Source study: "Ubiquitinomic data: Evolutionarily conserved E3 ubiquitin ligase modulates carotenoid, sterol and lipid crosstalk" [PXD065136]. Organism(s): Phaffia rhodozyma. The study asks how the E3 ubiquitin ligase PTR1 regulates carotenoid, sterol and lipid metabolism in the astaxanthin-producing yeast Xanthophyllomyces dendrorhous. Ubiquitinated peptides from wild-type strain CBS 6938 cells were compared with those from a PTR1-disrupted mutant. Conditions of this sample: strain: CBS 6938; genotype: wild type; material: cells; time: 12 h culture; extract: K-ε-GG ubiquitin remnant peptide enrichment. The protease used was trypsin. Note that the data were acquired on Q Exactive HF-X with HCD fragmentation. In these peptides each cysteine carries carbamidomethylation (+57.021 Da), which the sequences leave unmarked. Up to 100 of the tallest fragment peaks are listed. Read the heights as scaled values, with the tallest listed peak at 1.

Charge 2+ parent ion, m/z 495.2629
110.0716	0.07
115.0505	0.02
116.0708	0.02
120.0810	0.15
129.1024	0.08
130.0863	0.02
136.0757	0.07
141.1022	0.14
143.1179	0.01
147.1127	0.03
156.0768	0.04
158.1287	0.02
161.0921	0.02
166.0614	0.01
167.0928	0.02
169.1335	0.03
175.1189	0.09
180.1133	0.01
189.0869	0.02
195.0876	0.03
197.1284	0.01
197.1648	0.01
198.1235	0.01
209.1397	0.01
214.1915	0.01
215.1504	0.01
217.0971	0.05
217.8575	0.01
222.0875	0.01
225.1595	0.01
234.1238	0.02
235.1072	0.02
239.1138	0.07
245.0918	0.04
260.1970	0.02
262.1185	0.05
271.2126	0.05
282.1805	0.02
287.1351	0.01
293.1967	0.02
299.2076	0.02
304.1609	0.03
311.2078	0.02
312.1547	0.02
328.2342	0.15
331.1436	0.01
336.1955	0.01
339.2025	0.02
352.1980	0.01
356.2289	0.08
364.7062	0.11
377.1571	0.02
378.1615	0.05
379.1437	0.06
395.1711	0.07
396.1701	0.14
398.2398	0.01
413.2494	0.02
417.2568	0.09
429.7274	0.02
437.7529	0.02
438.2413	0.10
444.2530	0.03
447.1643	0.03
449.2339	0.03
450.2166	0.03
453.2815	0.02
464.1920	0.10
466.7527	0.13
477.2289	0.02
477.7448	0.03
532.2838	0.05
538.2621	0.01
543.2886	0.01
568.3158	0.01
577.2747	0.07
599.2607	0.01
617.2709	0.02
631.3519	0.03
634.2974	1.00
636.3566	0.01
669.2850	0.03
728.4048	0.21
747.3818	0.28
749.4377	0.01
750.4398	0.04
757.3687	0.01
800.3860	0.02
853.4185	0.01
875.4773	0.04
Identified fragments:
175.1189 → y1
215.1504 → a1
287.1351 → y2-NH3
304.1609 → y2
328.2342 → a2
331.1436 → int GLC
339.2025 → b2-NH3
356.2289 → b2
413.2494 → b3
447.1643 → y3-NH3
464.1920 → y3
577.2747 → y4
617.2709 → y5-NH3
634.2974 → y5
747.3818 → y6
Best hit: K[GG]LGLCER, 99%
PTMs: a diglycine remnant of ubiquitin on K1
Calculated monoisotopic mass: 988.5124 Da
Matched intensity: 40%
Species: Phaffia rhodozyma
Neutral mass: 988.511 Da